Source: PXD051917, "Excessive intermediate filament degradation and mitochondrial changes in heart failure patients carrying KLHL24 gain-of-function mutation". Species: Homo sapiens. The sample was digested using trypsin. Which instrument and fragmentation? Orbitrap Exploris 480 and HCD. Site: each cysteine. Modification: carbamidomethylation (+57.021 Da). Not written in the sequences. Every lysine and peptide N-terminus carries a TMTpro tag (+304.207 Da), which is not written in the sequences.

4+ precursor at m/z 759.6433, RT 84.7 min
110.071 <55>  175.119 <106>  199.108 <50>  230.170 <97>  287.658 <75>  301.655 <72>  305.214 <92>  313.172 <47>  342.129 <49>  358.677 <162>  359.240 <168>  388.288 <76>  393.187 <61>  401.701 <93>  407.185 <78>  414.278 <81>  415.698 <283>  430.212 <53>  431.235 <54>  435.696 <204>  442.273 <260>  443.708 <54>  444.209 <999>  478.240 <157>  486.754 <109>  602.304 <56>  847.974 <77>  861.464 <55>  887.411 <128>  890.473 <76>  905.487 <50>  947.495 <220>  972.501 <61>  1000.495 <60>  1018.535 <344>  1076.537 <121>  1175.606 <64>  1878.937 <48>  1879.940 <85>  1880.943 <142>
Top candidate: HCNNGIPEDSKVEGPAFTDAIR
Confidence: very strong
Mods: only the fixed ones | Elemental formula: C118[13C]14H209N33[15N]4O42S | Precursor mass error: +0.4 ppm | Matched intensity: 77% | Backbone bonds with an ion: 14 of 21 | Observed mass: 3034.544 Da | Residues the ladder does not order: P7-E8, S10-K11, P15-D19, A20-I21
Annotated peaks: 110.071 [immonium H], 175.119 [y1], 301.655 [b2²⁺], 305.214 [cleaved tag], 342.129 [PED internal], 358.677 [b3²⁺], 359.240 [y3], 407.185 [b4-NH3²⁺], 414.278 [a1], 415.698 [b4²⁺], 435.696 [b5-NH3²⁺], 442.273 [b1], 444.209 [b5²⁺], 602.304 [b2], 847.974 [y13²⁺], 861.464 [PEDSK internal], 887.411 [b5], 890.473 [y8], 905.487 [y14²⁺], 947.495 [y9], 972.501 [a6], 1000.495 [b6], 1018.535 [y16²⁺], 1076.537 [y10], 1175.606 [y11]